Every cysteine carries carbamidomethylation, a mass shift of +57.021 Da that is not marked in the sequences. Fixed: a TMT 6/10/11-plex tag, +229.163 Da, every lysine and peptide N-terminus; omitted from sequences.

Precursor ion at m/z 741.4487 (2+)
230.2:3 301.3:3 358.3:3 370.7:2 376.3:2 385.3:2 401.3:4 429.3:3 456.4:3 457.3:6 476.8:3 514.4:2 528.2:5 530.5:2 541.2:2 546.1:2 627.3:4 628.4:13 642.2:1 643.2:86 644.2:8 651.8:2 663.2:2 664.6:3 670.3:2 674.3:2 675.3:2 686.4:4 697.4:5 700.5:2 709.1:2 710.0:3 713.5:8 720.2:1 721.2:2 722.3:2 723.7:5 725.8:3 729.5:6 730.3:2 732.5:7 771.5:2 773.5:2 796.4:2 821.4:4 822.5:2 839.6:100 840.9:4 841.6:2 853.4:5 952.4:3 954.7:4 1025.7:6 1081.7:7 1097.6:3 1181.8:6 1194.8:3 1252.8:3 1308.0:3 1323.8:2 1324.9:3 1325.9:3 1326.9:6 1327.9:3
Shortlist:
#1 AGVADPLVELLR 99%
Theoretical neutral mass: 1480.8816 Da; Error: +0.8 ppm; Intensity explained: 67%; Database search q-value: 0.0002; Taxon: Paratrimastix pyriformis
Peak identities:
301.3  b1
358.3  b2
401.3  y3
429.3  a3
457.3  b3
528.2  b4
643.2  b5
644.2  b5 isotope
732.5  precursor-H2O++
821.4  y7-H2O
839.6  y7
853.4  b7
952.4  b8
954.7  y8
1025.7  y9
1081.7  b9
1181.8  y11
1194.8  b10
1308.0  b11

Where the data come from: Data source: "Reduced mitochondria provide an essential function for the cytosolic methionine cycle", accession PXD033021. The material is from Paratrimastix pyriformis. The sample: material: cells; tmt channels: differential centrifugation subcellular fractions (LOPIT). Digestion enzyme: trypsin. Data were collected with CID fragmentation on Orbitrap Fusion. Fragment masses are of low resolution, good to about 0.5 m/z.